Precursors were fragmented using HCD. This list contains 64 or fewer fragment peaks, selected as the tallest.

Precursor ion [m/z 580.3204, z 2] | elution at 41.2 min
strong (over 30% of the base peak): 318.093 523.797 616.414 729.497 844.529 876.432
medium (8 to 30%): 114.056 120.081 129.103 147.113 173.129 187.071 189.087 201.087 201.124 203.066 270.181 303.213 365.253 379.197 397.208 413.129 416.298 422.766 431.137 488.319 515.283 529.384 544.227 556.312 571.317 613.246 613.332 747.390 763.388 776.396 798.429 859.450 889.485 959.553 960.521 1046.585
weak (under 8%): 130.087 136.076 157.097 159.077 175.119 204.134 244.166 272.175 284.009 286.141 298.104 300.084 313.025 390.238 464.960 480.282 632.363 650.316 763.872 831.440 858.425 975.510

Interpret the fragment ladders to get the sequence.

Converting the precursor at m/z 580.3204 (2+) to neutral mass gives 1158.626 Da.

The y ions, taken from the C-terminus, build up from water plus a proton (19.018):
y1 147.113: +128.095 = K
y2 303.213: +156.100 = R
y3 416.298: +113.085 = L/I
y4 529.384: +113.086 = L/I
y5 616.414: +87.030 = S
y6 729.497: +113.083 = L/I
y7 844.529: +115.032 = D
y8 959.553: +115.024 = D
y9 1046.585: +87.032 = S
MH+ - last y ion: 113.05 = A with the terminal +42.01

b-ion series, N-terminus onward, starting at 1.007 (a proton):
b1 114.056: +113.049 = A with the terminal +42.01
b2 201.087: +87.031 = S
b4 431.137: +230.050 = tentatively D + D
b5 544.227: +113.090 = L/I

The matching sequence is (+42.01)-ASDDLSLIRK, which has a calculated mass of 1158.624 Da. The ladders do not distinguish L from I.

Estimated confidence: 0.99
Fragment annotation: 616.414 is y5+ | 318.093 is int(SDD) | 729.497 is y6+ | 523.797 is y9++ | 844.529 is y7+ | 431.137 is b4+ | 529.384 is y4+ | 303.213 is y2+ | 201.087 is b2+ | 959.553 is y8+ | 416.298 is y3+ | 1046.585 is y9+ | 129.103 is y1-H2O+ | 365.253 is y6++ | 173.129 is int(LS-CO) | 571.317 is parent-H2O++ | 201.124 is int(LS) | 203.066 is int(SD) | 413.129 is b4-H2O+ | 147.113 is y1+ | 114.056 is b1+ | 422.766 is y7++ | 515.283 is y9-NH3++ | 613.246 is b6-H2O+ | 544.227 is b5+ | 130.087 is y1-NH3+ | 298.104 is b3-H2O+ | 480.282 is y8++ | 300.084 is int(SDD-H2O)